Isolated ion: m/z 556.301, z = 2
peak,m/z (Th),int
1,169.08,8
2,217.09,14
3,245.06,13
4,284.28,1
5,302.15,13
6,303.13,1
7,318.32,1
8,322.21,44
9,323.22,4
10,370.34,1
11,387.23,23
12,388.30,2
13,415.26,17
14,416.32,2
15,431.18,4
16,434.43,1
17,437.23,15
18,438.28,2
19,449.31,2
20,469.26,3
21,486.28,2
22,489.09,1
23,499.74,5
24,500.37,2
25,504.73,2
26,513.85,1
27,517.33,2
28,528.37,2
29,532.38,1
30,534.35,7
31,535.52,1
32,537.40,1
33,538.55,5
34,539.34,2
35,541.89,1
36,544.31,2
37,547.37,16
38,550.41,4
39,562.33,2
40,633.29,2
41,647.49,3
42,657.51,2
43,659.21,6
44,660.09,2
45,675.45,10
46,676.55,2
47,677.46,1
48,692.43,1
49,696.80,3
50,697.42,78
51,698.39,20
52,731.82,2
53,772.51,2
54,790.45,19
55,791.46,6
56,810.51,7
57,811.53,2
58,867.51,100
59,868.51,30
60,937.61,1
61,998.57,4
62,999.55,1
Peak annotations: 322.21 [y_2] | 437.23 [y_3] | 550.41 [y_4] | 697.42 [y_5] | 810.51 [y_6] | 867.51 [y_7] | 998.57 [y_8] | 499.74 [y_8++] | 245.06 [b_2] | 302.15 [b_3] | 415.26 [b_4] | 562.33 [b_5] | 675.45 [b_6] | 790.45 [b_7] | 772.51 [b_7-H2O] | 217.09 [a_2] | 387.23 [a_4] | 534.35 [a_5] | 647.49 [a_6] | 547.37 [precursor-H2O++] | 416.32 [b_4 iso1] | 438.28 [y_3 iso1] | 676.55 [b_6 iso1] | 698.39 [y_5 iso1] | 791.46 [b_7 iso1] | 811.53 [y_6 iso1] | 868.51 [y_7 iso1] | 999.55 [y_8 iso1]
ID: LMGLFIDFR
Confidence: 0.99
Modifications: none | Theoretical neutral mass: 1110.5896 Da | Share of listed intensity explained: 86% | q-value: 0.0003 | Neutral mass: 1110.587 Da

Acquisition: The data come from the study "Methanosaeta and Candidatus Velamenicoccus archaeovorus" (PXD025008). Conditions of this sample: run type: fraction series; organism: Methanosaeta and Candidatus Velamenicoccus archaeovorus (enrichment culture); material: cells; medium: methanogenic medium with limonene as carbon source; fraction: gel slice 10. Digestion protease: trypsin. Instrument and fragmentation method: LTQ Orbitrap Velos, CID. Low-resolution MS/MS; allow 0.5 m/z on fragment masses.